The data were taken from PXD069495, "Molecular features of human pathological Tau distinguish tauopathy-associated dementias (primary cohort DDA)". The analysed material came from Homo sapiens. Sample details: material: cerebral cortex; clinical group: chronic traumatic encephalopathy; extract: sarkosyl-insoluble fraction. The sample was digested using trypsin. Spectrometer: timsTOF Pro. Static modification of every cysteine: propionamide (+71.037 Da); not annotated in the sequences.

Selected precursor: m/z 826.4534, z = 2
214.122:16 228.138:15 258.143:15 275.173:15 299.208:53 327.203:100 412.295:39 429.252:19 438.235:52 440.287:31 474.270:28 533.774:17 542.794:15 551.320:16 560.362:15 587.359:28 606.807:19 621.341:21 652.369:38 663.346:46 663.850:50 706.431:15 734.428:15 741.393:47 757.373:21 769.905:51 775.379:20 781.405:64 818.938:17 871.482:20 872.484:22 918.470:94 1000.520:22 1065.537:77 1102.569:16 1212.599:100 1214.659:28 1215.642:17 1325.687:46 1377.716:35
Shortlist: {"IGGVIFFHETLYQK": 0.99}
Formula: C80H118N18O20
Precursor mass error: +9.2 ppm
Protein: Fructose-bisphosphate aldolase C (ALDOC, P09972)
Location: 74-87
Protein's organism: Homo sapiens
Precursor neutral mass: 1650.892 Da
Assigned peaks: 275.17 y2, 438.24 y3, 551.32 y4, 652.37 y5, 781.41 y6, 918.47 y7, 1065.54 y8, 1212.60 y9, 606.81 y9 2+, 1325.69 y10, 663.35 y10 2+, 741.39 y12 2+, 769.91 y13 2+, 228.14 b3, 327.20 b4, 440.29 b5, 587.36 b6, 734.43 b7, 871.48 b8, 1000.52 b9, 1214.66 b11, 1377.72 b12, 258.14 y2-NH3, 299.21 a4, 412.30 a5, 706.43 a7, 663.85 y10 2+ M+1, 872.48 b8 M+1